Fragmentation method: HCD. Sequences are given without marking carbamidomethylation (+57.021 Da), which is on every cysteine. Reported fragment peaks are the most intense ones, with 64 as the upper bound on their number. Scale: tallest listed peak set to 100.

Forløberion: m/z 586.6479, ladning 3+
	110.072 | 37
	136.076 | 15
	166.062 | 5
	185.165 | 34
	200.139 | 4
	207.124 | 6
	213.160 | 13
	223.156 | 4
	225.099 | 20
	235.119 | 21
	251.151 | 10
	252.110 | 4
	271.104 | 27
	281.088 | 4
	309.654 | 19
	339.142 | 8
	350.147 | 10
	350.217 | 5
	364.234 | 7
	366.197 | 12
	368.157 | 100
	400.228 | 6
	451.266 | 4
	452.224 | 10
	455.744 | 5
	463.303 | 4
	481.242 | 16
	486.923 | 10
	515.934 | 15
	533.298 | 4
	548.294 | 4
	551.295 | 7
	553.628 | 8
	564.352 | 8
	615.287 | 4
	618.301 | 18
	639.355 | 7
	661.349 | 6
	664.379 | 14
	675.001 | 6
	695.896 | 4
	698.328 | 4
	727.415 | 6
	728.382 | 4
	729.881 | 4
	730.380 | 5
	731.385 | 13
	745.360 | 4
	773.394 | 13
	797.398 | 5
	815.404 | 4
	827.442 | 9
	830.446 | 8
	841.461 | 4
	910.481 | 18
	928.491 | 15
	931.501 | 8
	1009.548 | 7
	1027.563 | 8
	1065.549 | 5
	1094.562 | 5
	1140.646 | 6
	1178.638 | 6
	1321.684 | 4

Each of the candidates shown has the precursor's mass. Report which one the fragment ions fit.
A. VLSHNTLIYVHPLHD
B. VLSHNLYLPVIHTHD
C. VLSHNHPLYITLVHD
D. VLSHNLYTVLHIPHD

D fits best.

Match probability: 99%
Explained peaks: 110.07 (immonium H); 136.08 (immonium Y); 185.17 (a2); 207.12 (int PH-CO); 213.16 (b2); 223.16 (int LH-CO); 225.10 (int SH); 235.12 (int PH); 251.15 (int LH); 252.11 (int HN); 271.10 (y2); 309.65 (y5++); 339.14 (int SHN); 350.15 (y3-H2O); 350.22 (int VLH); 364.23 (int LHI); 366.20 (y6++); 368.16 (y3); 451.27 (int TVLH); 452.22 (int LSHN); 455.74 (b8-H2O++); 463.30 (int VLHI); 481.24 (y4); 486.92 (y12+++); 515.93 (y13+++); 551.30 (b5); 553.63 (y14+++); 618.30 (y5); 639.36 (b11++); 661.35 (y11++); 664.38 (b6); 695.90 (b12++); 729.88 (y12++); 730.38 (y12++ 13C); 731.39 (y6); 773.39 (y13++); 827.44 (b7); 830.45 (y7); 910.48 (b8-H2O); 928.49 (b8); 931.50 (y8); 1009.55 (b9-H2O); 1027.56 (b9); 1094.56 (y9); 1140.65 (b10); 1321.68 (y11)